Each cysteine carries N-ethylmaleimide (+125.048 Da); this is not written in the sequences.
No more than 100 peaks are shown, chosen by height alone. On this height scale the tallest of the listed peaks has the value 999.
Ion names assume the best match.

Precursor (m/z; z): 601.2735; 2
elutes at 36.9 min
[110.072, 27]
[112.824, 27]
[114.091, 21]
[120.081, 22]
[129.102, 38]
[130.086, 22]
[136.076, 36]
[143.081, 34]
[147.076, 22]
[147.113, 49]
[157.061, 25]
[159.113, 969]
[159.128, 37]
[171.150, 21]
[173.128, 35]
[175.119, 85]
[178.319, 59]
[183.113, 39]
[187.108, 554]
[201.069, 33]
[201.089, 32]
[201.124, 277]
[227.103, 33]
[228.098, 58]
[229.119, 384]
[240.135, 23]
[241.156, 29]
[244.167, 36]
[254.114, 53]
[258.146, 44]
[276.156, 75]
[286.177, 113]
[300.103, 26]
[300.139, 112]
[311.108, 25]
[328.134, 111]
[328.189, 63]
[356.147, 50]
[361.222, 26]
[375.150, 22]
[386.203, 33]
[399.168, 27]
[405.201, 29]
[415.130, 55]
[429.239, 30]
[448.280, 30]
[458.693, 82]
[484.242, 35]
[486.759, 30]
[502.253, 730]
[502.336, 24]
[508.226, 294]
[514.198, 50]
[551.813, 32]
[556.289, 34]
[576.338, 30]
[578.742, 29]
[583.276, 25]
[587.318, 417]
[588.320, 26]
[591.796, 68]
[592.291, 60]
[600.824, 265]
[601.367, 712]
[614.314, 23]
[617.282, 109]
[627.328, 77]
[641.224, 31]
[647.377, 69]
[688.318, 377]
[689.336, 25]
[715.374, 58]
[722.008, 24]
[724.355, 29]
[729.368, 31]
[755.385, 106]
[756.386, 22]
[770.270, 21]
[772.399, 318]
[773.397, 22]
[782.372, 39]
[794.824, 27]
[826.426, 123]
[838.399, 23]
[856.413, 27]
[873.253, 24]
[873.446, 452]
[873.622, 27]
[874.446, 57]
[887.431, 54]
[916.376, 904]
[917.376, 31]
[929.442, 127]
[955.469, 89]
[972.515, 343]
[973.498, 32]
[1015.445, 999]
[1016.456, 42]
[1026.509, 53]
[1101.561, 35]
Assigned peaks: y_1 (147.113) | y_2 (276.156) | y_3 (405.201) | y_4 (502.253) | y_5 (617.282) | y_6 (688.318) | y_7 (916.376) | y_7^2+ (458.693) | y_8 (1015.445) | y_8^2+ (508.226) | b_2 (187.108) | b_3 (286.177) | y_1-18 (129.102) | y_1-17 (130.086) | y_2-18 (258.146) | y_4-18 (484.242) | y_5-18^2+ (300.139) | a_2 (159.113) | internal-PE (227.103) | internal-CA (300.103) | internal-VC (328.134) | internal-PEE (356.147) | internal-VCA (399.168) | internal-CAD (415.130) | internal-VCAD (514.198) | y_7 M+1 (917.376) | y_8 M+1 (1016.456)
Sequence: SVVCADPEEK (99%)
Calculated monoisotopic mass: 1200.5333 Da | Mass error: -0.7 ppm | Cleavages seen: 8 of 9 | Measured neutral mass: 1200.532 Da

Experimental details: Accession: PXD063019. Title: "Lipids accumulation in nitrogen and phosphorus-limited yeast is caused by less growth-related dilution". Organisms in this study: Yarrowia lipolytica and Rhodotorula toruloides. Sample details: strain: IFO0880; material: cells; method: label-free data-dependent acquisition, Orbitrap Fusion Lumos. The protease used was trypsin. Peptides were fragmented with HCD.